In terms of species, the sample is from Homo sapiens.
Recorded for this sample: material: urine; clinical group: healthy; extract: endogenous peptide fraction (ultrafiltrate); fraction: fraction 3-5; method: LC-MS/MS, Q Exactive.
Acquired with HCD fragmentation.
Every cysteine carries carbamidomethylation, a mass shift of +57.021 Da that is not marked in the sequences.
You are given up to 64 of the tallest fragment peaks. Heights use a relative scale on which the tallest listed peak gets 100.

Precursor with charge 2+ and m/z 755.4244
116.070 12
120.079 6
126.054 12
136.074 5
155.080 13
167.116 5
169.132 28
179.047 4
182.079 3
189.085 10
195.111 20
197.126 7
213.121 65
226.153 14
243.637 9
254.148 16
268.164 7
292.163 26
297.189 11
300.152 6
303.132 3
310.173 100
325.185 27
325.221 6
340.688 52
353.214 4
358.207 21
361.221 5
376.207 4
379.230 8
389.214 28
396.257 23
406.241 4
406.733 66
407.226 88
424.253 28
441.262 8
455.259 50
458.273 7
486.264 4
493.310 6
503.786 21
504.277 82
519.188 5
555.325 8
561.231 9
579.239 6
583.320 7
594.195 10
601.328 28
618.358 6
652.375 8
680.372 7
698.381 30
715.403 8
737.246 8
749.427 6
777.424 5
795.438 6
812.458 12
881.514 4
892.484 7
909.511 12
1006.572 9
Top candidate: VGPVAPPPPPPPPPPP (prob. 0.90)
Chemical formula: C75H112N16O17
Bond coverage: 12 of 15
Precursor neutral mass: 1508.834 Da
Residues whose order the peaks leave open: V1-P3
Explained peaks: y3 = 310.173 | y4 = 407.226 | y5 = 504.277 | y2 = 213.121 | y7 = 698.381 | int PV-28 = 169.132 | b5 = 424.253 | y6 = 601.328 | y4-18 = 389.214 | int GPVA = 325.185 | y3-18 = 292.163 | a5 = 396.257 | y2-18 = 195.111 | b3 = 254.148 | a3 = 226.153 | int GP = 155.080 | b10 = 909.511 | b9 = 812.458 | y1 = 116.070 | b11 = 1006.572 | b8 = 715.403 | int PV = 197.126 | int PVA = 268.164 | y9 = 892.484 | int PPPPPP = 583.320 | y8 = 795.438 | a4 = 325.221 | b7 = 618.358 | b5-18 = 406.241 | int PPPPP = 486.264 | a10 = 881.514 | b4 = 353.214